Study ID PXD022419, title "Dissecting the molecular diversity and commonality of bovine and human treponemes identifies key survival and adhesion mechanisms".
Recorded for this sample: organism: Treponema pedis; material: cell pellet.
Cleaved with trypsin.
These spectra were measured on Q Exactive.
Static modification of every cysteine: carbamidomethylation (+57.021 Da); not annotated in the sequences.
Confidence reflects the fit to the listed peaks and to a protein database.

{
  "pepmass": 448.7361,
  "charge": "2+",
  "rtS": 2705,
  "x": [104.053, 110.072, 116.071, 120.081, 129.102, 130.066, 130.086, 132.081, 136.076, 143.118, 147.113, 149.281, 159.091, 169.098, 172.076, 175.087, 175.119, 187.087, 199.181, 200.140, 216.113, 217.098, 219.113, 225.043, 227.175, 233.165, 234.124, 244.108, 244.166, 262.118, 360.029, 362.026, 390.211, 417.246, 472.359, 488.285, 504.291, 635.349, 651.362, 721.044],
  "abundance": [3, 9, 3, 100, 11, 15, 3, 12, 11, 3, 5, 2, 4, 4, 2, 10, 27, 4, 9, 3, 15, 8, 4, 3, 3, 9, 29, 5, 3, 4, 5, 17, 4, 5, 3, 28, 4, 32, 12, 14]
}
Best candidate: NFFALER (confidence 0.90)
Modified residues: none
Chemical formula: C42H61N11O11
Calculated mass: 895.4552 Da
Intensity explained: 52%
Backbone bonds with an ion: 4 of 6
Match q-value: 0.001
Source protein: Uncharacterized protein (TPE_2726, S6A299)
Position in protein: 61-67
Residues the ladder does not order: N1-F2, L5-E6
Peak assignments:
| m/z | ion |
|---|---|
| 120.081 | immonium F |
| 635.349 | y5 |
| 234.124 | a2 |
| 488.285 | y4 |
| 175.119 | y1 |
| 244.108 | b2-H2O |
| 417.246 | y3 |
| 262.118 | b2 |
| 219.113 | FA internal |